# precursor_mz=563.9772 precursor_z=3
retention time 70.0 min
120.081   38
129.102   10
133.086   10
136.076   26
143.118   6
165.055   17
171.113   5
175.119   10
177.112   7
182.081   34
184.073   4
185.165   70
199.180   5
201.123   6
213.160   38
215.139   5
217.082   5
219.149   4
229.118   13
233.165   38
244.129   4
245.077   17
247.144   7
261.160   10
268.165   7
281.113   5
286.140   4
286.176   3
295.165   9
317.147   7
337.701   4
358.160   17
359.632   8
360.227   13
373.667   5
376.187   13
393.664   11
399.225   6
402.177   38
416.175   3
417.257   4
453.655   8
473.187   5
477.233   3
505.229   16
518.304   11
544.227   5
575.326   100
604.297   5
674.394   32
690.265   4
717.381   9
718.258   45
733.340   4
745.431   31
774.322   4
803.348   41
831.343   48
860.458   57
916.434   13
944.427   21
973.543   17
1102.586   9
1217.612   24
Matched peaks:
y1 +R: 175.119
y2 +K[+114.0429]: 417.257
y3 +T: 518.304
y4 +G: 575.326
y5 +V: 674.394
y5^2+: 337.701
y6 +A: 745.431
y7 +D: 860.458
y8 +I: 973.543
y9 +E: 1102.586
y10 +D: 1217.612
b2 +IV: 213.160
b3 +F: 360.227
b6 +IDE: 717.381
a2: 185.165
int AV-CO: 143.118
int AV: 171.113
int ID-CO: 201.123
int DE-CO: 217.082
int VF-CO: 219.149
int ID: 229.118
int FI-CO: 233.165
int DE: 245.077
int VF: 247.144
int FI: 261.160
int DAV: 286.140
int IDE: 358.160
int FID: 376.187
int IDAV: 399.225
int DEID: 473.187
int FIDE: 505.229
F immonium: 120.081
Interpretation: IVFIDEIDAVGTK[+114.0429]R [99%]
PTMs: a diglycine remnant of ubiquitin on K13
Calculated monoisotopic mass: 1688.9097 Da
Mass error: +0.0 ppm
Explained intensity: 60%
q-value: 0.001

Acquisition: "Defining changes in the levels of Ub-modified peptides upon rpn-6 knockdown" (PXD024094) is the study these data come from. The sample was prepared from Caenorhabditis elegans. Protein digestion was performed with trypsin. Fragmentation: HCD; instrument: Q Exactive HF.